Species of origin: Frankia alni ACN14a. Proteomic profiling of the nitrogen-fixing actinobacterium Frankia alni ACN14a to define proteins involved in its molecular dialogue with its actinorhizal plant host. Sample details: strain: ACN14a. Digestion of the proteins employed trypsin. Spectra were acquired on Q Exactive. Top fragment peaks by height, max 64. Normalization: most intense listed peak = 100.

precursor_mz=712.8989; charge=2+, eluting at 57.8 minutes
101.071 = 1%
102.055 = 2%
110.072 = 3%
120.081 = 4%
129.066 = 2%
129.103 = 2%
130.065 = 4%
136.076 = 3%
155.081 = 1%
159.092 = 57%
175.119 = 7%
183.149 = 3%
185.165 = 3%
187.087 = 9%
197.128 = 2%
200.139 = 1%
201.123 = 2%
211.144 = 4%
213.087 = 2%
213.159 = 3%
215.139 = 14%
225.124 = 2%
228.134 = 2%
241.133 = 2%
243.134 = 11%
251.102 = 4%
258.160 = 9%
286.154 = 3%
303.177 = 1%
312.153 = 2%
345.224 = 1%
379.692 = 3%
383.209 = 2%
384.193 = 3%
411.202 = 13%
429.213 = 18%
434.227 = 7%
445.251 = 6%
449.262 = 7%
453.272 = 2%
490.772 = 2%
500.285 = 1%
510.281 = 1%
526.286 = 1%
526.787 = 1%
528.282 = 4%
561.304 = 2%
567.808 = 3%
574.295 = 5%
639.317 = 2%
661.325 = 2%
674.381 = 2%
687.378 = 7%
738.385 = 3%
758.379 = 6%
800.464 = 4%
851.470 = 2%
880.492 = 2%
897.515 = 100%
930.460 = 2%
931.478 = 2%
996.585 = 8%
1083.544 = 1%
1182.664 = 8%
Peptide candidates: {"EIWVPLIEAAGAR": "99%"}
Modified residues: none; Share of listed intensity explained: 75%; Backbone bonds with an ion: 9 of 12; Source protein: Uncharacterized protein (FRAAL1241, Q0RRB8); Taxon: Frankia alni; Residues whose order the peaks leave open: E1-I2, G11-A12
Ions assigned:
101.071,internal-AG-CO
102.055,a1
129.066,internal-AG
159.092,W immonium
175.119,y1
183.149,internal-PL-CO
197.128,internal-VP
211.144,internal-PL
215.139,a2
225.124,b2-H2O
243.134,b2
286.154,y3-NH3
303.177,y3
383.209,internal-WVP
411.202,b3-H2O
429.213,b3
445.251,y5
449.262,y9(2+)
453.272,internal-PLIE
500.285,a4
528.282,b4
574.295,y6
687.378,y7
800.464,y8
880.492,y9-NH3
897.515,y9
996.585,y10
1182.664,y11